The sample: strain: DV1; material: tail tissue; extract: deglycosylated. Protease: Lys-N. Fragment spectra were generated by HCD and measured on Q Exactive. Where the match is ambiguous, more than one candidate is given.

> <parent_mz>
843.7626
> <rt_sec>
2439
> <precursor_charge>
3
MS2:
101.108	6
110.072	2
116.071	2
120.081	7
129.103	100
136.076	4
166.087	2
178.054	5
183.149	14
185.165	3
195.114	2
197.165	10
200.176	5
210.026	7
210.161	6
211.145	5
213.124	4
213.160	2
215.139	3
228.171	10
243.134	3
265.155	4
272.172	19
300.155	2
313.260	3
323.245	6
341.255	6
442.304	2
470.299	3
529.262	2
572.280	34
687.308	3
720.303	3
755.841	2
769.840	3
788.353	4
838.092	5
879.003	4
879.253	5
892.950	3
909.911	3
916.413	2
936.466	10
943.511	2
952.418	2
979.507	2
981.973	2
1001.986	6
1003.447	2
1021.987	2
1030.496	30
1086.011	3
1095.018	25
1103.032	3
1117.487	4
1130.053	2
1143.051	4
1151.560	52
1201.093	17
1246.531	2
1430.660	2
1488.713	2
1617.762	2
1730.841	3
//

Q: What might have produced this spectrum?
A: KVLEGMSVVRAIENSQTDGQDRP (0.99)

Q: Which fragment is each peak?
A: 101.108: a1, 116.071: y1, 185.165: VL-CO internal, 200.176: a2, 210.161: b2-H2O, 211.145: b2-NH3, 213.160: VL internal, 215.139: LE-CO internal, 228.171: b2, 243.134: LE internal, 272.172: y2, 300.155: LEG internal, 313.260: a3, 323.245: b3-H2O, 341.255: b3, 442.304: a4, 470.299: b4, 572.280: y5, 687.308: y6, 788.353: y7, 838.092: precursor-NH3^3, 892.950: y16^2, 916.413: y8, 936.466: y17^2, 979.507: b18^2, 1001.986: y18^2, 1003.447: y9, 1021.987: y19-NH3^2, 1030.496: y19^2, 1086.011: y20-H2O^2, 1095.018: y20^2, 1117.487: y10, 1143.051: y21-NH3^2, 1151.560: y21^2, 1201.093: y22^2, 1246.531: y11, 1430.660: y13

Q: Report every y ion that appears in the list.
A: y1, y2, y5, y6, y7, y8, y9, y10, y11, y13, y16, y17, y18, y19, y20, y21 and y22.

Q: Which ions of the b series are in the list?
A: b2, b3, b4 and b18.

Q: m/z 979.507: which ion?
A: That peak, m/z 979.507, is b18^2: the first 18 residues (KVLEGMSVVRAIENSQTD), charge 2+.

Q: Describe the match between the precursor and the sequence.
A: We calculate m/z 843.7624, so the error is +0.3 ppm.